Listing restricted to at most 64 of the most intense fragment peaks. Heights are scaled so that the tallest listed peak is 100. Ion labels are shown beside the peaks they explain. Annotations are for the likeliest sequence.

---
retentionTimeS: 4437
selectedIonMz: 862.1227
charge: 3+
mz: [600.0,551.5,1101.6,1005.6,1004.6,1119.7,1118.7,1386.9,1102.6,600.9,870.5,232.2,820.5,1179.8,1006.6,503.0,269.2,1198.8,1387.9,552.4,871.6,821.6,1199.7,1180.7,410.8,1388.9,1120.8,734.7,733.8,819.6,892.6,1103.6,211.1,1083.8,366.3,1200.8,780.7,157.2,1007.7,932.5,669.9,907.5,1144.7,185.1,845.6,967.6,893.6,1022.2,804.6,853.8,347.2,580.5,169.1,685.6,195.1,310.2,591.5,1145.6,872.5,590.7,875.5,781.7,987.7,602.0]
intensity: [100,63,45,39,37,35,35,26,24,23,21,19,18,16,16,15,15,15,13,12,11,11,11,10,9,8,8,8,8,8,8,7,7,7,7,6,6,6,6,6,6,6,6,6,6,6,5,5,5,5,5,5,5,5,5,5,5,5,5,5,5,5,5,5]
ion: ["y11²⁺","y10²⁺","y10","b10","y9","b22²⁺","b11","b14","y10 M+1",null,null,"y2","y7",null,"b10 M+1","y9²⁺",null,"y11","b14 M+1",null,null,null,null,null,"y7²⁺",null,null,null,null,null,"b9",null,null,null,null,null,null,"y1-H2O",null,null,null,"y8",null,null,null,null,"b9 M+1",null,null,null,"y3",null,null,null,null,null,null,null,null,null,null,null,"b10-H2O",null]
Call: VSSPVLTHALLPGNPPPSPYNVN[Deamidated]GR
P(correct): 0.95
Alternatives: none in contention
Theoretical neutral mass: 2583.3445 Da
Precursor error: +0.7 ppm
Backbone bonds with an ion: 10 of 24
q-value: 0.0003
Measured neutral mass: 2583.346 Da
Residues the ladder does not order: V1-A9, P12-N14, P19-V22, G24-R25

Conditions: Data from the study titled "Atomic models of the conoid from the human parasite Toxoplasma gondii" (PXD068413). Sample species: Toxoplasma gondii. The proteins underwent trypsin digestion. What were the spectra measured on? Orbitrap Eclipse. MS2 resolution: low (0.5 m/z tolerance).